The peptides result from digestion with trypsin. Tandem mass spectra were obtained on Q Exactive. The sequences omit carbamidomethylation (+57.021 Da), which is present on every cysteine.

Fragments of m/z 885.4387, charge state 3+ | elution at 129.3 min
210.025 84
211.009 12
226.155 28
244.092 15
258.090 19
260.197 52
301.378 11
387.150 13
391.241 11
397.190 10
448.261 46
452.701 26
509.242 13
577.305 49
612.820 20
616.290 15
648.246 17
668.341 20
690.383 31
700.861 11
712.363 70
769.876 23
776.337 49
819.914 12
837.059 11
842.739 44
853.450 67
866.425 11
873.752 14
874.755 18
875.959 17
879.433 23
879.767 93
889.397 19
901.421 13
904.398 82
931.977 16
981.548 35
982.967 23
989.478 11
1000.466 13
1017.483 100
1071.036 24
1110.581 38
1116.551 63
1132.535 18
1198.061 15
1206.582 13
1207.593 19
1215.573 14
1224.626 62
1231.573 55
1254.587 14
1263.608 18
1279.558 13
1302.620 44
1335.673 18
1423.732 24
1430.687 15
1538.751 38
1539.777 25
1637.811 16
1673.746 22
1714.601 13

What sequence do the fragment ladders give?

The precursor ion at m/z 885.4387 carries charge 3+, so its neutral mass is 2653.294 Da.

Stepping through the y ions from the C-terminus, beginning from water plus a proton (19.018):
y2 260.197: +241.179 = a gap consistent with K + L/I
y3 391.241: +131.044 = M
y4 448.261: +57.020 = G
y5 577.305: +129.044 = E
y6 690.383: +113.078 = L/I
y7 853.450: +163.067 = Y
y8 981.548: +128.098 = K
y9 1110.581: +129.033 = E
y10 1224.626: +114.045 = N
y12 1423.732: +199.106 = a gap consistent with A + Q
y13 1538.751: +115.019 = D
y14 1637.811: +99.060 = V
Difference between MH+ and the last y ion: 1016.49 = an unassigned stretch

From a start of one proton (1.007), the b ions read from the N-terminal end:
b2 226.155: +225.148 = a gap consistent with K + P
b? 776.337: +550.182 = an unassigned stretch
b? 904.398: +128.061 = Q
b? 1017.483: +113.085 = L/I
b? 1116.551: +99.068 = V
b? 1231.573: +115.022 = D
b? 1302.620: +71.047 = A
b? 1430.687: +128.067 = Q

Together the steps give (225.148 Da)(550.182 Da)QLVDAQNEKYLEGM(241.179 Da), with each open stretch written as its mass. L = Leu or Ile.

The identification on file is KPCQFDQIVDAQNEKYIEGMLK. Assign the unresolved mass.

225.148 Da is KP, whose residues add up to 225.148.
550.182 Da is C[Carbamidomethyl]QFD, whose residues add up to 550.185.
241.179 Da is LK, whose residues add up to 241.179.
The whole peptide comes to 2653.288 Da, against 2653.294 measured.

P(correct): 99%
Explained peaks: y2 at 260.197, y3 at 391.241, y4 at 448.261, y5 at 577.305, y6 at 690.383, y7 at 853.450, y8 at 981.548, y9 at 1110.581, y10 at 1224.626, y10++ at 612.820, y12 at 1423.732, y12++ at 712.363, y13 at 1538.751, y13++ at 769.876, y14 at 1637.811, y15++ at 875.959, y18++ at 1071.036, y21++ at 1263.608, y21+++ at 842.739, b2 at 226.155, b6 at 776.337, b7 at 904.398, b7++ at 452.701, b8 at 1017.483, b8++ at 509.242, b9 at 1116.551, b10 at 1231.573, b10++ at 616.290, b11 at 1302.620, b12 at 1430.687, b14 at 1673.746, b15++ at 901.421, b16++ at 982.967, b19++ at 1132.535, b20++ at 1198.061, b21++ at 1254.587, y10-NH3 at 1207.593, y11-NH3 at 1335.673, y11-NH3++ at 668.341, y20-NH3++ at 1206.582, b8-NH3 at 1000.466, precursor-H2O+++ at 879.433, precursor-NH3+++ at 879.767, int(DQ) at 244.092, int(PC) at 258.090, int(PCQFD) at 648.246